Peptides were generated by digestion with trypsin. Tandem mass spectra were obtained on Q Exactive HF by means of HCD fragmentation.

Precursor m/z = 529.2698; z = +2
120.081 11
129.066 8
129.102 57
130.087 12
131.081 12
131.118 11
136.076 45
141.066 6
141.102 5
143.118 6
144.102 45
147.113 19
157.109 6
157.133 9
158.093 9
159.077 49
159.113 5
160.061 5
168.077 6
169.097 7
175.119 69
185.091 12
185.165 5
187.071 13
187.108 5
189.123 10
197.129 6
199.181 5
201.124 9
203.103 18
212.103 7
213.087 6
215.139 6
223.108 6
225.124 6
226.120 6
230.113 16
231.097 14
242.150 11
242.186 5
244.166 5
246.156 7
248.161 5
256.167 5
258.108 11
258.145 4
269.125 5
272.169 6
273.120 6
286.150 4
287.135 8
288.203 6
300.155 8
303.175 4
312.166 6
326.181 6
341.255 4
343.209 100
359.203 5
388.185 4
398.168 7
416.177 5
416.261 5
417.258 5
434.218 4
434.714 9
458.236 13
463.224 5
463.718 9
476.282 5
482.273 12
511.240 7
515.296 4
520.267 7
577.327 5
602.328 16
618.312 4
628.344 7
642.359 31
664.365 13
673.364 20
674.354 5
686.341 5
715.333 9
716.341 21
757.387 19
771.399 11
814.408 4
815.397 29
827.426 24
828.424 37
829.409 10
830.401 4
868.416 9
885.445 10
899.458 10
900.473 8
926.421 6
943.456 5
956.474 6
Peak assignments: 131.081 (a2), 141.066 (b2-H2O), 157.109 (y1-H2O), 158.093 (y1-NH3), 159.077 (b2), 175.119 (y1), 212.103 (b3-H2O), 230.113 (b3), 246.156 (y2), 258.108 (internal-AGE), 269.125 (b4-H2O), 287.135 (b4), 300.155 (internal-GEL), 326.181 (y3-NH3), 343.209 (y3), 388.185 (a5), 398.168 (b5-H2O), 416.177 (b5), 458.236 (y4), 520.267 (prec-H2O^2), 642.359 (y6), 771.399 (y7), 828.424 (y8), 899.458 (y9), 956.474 (y10)
Assignment: TGAGELADPAR (secure)
Mods: none; Mass error: +4.8 ppm; Matched intensity: 38%; Bond coverage: 9 of 10; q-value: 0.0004; Precursor neutral mass: 1056.525 Da